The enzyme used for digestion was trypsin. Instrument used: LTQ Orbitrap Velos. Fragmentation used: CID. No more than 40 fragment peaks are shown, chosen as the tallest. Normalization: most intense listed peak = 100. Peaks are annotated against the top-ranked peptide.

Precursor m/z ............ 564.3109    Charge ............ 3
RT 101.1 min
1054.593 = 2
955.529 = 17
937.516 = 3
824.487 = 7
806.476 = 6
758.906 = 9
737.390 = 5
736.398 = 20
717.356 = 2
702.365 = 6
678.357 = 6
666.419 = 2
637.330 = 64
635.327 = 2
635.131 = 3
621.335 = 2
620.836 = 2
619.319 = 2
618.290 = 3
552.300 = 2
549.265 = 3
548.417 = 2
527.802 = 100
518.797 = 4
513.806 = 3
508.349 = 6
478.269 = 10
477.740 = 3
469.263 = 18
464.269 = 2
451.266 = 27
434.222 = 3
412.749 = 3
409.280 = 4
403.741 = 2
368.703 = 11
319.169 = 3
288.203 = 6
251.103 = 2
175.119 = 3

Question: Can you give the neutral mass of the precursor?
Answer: By the relation M = (m/z − 1.00728) × 3, M is 1689.911 Da.

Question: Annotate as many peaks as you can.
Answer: y1+ at 175.119; y2+ at 288.203; y5++ at 319.169; y6++ at 368.703; b4+ at 409.280; y7++ at 434.222; y3+ at 451.266; y8++ at 477.740; b5+ at 508.349; y4-NH3+ at 549.265; y5-H2O+ at 619.319; y5+ at 637.330; b7+ at 666.419; y6+ at 736.398; b9-H2O+ at 806.476; b9+ at 824.487; b10-H2O+ at 937.516; b10+ at 955.529; b11+ at 1054.593

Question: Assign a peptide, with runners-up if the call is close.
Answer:
1. VPLVVGTASMVADYLR: 98%

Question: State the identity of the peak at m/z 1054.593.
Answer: m/z 1054.593 is due to b11+, that is, the first 11 residues (VPLVVGTASMV), charge 1+.